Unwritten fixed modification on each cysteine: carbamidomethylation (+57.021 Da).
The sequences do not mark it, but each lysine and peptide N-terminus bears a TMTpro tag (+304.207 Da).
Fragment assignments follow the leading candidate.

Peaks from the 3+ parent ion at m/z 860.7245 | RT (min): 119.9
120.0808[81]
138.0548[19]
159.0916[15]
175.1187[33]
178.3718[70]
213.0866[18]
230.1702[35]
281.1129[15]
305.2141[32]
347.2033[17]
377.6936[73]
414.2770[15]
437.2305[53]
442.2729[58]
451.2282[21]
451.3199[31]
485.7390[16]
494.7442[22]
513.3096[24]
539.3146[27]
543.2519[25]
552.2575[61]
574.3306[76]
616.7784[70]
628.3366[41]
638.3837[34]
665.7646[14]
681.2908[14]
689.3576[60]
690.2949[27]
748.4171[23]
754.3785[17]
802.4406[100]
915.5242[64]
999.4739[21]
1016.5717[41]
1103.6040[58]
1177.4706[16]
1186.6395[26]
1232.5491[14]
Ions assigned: {"175.1187": "y1", "347.2033": "y3", "574.3306": "y5", "689.3576": "y6", "802.4406": "y7", "915.5242": "y8", "1016.5717": "y9", "1103.6040": "y10", "442.2729": "b1", "513.3096": "b2", "628.3366": "b3", "665.7646": "b9^2", "1186.6395": "y11-CH4SO", "754.3785": "b5-H3PO4", "377.6936": "b5-H3PO4^2", "451.2282": "b6-H3PO4^2", "494.7442": "b7-H3PO4^2", "552.2575": "b8-H3PO4^2", "1232.5491": "b9-H3PO4", "616.7784": "b9-H3PO4^2", "690.2949": "b10-H3PO4^2", "414.2770": "a1", "120.0808": "imm(F)", "305.2141": "tag ion"}
Top hit: HADGS[Phospho]FSDEM[Oxidation]STILDNLATR [0.98]
Mods: phosphorylation on S5 and oxidation on M10; Formula: C98[13C]7H168N27[15N]2O42PS; Precursor mass error: -0.7 ppm; Backbone bonds with an ion: 12 of 19; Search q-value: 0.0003; Measured neutral mass: 2579.152 Da

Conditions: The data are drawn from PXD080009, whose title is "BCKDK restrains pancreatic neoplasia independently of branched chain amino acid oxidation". The sample under study is from Mus musculus. Recorded for this sample: material: pancreas tissue; extract: phosphopeptide enrichment (Fe-NTA). Protease used: trypsin. The fragmentation method was HCD, and the measurements were made on Orbitrap Fusion Lumos.